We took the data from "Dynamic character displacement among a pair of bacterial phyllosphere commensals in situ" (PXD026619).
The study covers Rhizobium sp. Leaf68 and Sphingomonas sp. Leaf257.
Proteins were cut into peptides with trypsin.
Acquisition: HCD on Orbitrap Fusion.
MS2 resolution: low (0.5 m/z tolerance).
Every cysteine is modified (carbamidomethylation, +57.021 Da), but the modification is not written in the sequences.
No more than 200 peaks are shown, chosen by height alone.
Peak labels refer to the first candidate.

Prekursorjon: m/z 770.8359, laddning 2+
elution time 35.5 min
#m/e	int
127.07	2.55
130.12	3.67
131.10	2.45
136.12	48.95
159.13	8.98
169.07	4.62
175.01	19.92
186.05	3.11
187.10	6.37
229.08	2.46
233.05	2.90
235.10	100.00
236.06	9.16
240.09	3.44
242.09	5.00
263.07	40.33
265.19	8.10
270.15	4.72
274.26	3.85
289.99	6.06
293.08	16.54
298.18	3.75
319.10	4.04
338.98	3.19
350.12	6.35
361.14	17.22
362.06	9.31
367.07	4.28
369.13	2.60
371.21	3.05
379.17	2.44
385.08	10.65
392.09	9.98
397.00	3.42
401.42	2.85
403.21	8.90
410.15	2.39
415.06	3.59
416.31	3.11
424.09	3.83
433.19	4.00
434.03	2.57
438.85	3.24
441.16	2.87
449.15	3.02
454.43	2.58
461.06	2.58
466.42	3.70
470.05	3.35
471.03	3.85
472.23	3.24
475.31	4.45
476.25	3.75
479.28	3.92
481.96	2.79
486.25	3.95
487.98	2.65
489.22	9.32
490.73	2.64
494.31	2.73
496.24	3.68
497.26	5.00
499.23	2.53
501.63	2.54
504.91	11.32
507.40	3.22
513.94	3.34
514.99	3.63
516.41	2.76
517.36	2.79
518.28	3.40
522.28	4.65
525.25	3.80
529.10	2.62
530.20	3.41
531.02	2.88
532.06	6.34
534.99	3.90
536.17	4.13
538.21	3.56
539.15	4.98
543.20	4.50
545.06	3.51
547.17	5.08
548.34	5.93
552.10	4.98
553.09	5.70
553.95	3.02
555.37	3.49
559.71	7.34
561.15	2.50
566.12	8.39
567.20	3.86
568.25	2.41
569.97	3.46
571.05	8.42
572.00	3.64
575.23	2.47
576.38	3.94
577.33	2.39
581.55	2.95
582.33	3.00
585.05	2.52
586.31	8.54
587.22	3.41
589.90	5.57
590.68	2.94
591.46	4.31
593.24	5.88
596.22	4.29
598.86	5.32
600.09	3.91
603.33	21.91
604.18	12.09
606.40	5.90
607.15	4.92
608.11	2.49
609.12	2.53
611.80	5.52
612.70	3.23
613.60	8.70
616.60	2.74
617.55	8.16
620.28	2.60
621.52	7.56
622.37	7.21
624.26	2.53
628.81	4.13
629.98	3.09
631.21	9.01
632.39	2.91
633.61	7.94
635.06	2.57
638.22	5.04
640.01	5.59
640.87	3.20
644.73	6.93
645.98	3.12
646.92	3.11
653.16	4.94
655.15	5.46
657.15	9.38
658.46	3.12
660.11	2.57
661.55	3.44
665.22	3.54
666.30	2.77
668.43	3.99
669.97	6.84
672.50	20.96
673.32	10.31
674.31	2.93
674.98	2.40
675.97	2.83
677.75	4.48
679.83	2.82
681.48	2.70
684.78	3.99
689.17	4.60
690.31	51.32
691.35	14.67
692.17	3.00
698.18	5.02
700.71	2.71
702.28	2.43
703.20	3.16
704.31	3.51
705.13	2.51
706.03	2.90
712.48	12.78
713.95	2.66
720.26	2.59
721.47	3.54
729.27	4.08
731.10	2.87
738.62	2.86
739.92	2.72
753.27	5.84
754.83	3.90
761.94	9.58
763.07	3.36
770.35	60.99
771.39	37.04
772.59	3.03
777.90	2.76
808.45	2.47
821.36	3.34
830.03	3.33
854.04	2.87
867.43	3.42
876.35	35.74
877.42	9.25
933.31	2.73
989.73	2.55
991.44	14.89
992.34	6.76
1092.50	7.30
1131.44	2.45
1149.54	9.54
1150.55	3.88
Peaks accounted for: y1 +R 175.01, y3 +AD 361.14, y4 +Q 489.22, y5 +N 603.33, y6 +S 690.31, y7 +W 876.35, y8 +D 991.44, y10 +GT 1149.54, b2 +VY 263.07, b3 +E 392.09, b4 +G 449.15, b6 +TD 665.22, y5-NH3 586.31, y10-H2O 1131.44, y12-H2O++ 712.48, a2 235.10, precursor-H2O++ 761.94, imm(Y) 136.12, imm(W) 159.13, y5-NH3 isotope 587.22, y6 isotope 691.35, y7 isotope 877.42, y8 isotope 992.34, y10 isotope 1150.55
Candidate: VYEGTDWSNQADR, 0.99
Modified residues: none | Molecular formula: C65H93N19O25 | Calculated monoisotopic mass: 1539.6590 Da | Error: -1.1 ppm | Share of listed intensity explained: 35% | Bond coverage: 10 of 12 | Stretches of unproven order: V1-Y2, A11-D12